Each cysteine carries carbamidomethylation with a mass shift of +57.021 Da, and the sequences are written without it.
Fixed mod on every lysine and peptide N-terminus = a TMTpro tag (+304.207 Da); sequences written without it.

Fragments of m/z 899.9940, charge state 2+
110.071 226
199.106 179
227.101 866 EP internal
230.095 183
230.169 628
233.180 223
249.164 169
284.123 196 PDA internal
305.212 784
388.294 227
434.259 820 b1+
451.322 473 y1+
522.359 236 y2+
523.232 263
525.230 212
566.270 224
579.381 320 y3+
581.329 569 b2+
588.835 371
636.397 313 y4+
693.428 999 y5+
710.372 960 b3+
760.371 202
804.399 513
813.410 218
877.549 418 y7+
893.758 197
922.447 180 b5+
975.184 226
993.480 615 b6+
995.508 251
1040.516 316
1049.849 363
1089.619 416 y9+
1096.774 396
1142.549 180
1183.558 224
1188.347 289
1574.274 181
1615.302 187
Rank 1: EFEPDAIGGGAK - 99%
Calculated monoisotopic mass: 1797.9758 Da
Error: -1.3 ppm
Cleavages seen: 10 of 11
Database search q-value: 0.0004
Observed mass: 1797.973 Da
Residues whose order the peaks leave open: P4-D5

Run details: Organism of origin: Homo sapiens. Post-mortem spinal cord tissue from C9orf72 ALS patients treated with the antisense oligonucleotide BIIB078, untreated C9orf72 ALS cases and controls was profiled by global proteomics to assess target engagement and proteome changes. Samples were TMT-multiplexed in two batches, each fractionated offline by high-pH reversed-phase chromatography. Recorded for this sample: run type: fraction series; material: spinal cord tissue; extract: high-pH reversed-phase peptide fraction; fraction: 62. Digestion enzyme: trypsin. Fragment spectra were generated by HCD and measured on Orbitrap Astral.